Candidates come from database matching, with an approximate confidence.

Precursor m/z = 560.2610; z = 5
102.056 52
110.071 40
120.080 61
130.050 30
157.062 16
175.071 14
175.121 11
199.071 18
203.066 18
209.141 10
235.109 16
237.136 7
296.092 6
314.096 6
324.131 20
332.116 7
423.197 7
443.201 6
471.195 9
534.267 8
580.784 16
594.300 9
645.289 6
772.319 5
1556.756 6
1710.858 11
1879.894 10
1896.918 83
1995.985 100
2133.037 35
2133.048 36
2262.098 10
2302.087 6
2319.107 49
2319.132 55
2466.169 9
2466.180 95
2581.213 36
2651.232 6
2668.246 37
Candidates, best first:
1) (ac)-SSDFGEHVGEHAGRTYQFRSGGAFR [probable, 90%]
PTMs: acetylation on the N-terminus | Formula: C121H173N39O39 | Theoretical neutral mass: 2796.2753 Da | Mass error: -2.4 ppm | Intensity explained: 80% | From protein: Iron-sulfur binding oxidoreductase (E5676_scaffold202G002130, A0A5A7SHS8) | Protein's organism: Cucumis melo | Neutral mass: 2796.269 Da | Order taken from the database: G9-E10, H11-R19, S20-F24
Identified fragments: 102.056: a(1), 110.071: immonium H, 120.080: immonium F, 130.050: b(1), 175.071: int(SD-CO), 175.121: y(1), 199.071: b(2)-H2O, 203.066: int(SD), 209.141: int(HV-CO), 237.136: int(HV), 314.096: b(3)-H2O, 324.131: int(GEH), 423.197: int(GEHV), 594.300: y(6), 1556.756: y(14)-NH3, 1710.858: y(15), 1879.894: y(17)-NH3, 1896.918: y(17), 1995.985: y(18), 2133.048: y(19), 2262.098: y(20), 2302.087: y(21)-NH3, 2319.107: y(21), 2466.180: y(22), 2581.213: y(23), 2651.232: y(24)-NH3, 2668.246: y(24)

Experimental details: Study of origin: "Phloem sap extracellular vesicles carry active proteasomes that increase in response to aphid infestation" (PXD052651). Sample from Cucumis melo var. momordica. Experimental condition: material: phloem sap extracellular vesicles. Protease for the digest: trypsin. The measurements were made on TripleTOF 5600.